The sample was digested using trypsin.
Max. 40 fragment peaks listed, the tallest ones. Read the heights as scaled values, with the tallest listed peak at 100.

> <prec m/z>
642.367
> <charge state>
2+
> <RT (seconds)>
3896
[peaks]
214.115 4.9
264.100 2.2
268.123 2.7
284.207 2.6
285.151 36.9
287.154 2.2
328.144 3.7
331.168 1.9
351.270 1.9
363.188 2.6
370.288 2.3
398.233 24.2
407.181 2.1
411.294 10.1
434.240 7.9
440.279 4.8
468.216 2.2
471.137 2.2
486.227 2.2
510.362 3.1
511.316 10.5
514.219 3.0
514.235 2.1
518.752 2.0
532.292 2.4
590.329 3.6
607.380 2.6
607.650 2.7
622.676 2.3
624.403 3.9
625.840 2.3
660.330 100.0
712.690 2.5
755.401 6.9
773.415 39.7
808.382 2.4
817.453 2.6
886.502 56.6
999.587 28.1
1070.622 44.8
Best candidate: NVAILIPETWK
How sure: near certain, 99%
Modified residues: none; Elemental formula: C61H98N14O16; Bond coverage: 6 of 10; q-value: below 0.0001; Species: Homo sapiens; Neutral mass: 1282.719 Da; Residues whose order the peaks leave open: N1-V2, P7-E8, T9-K11
What each peak is: b2+ (214.115), b3-NH3+ (268.123), b3+ (285.151), b4+ (398.233), int AILI (411.294), y3+ (434.240), b5+ (511.316), b6-NH3+ (607.380), b6+ (624.403), y5+ (660.330), y6-H2O+ (755.401), y6+ (773.415), y7+ (886.502), y8+ (999.587), y9+ (1070.622)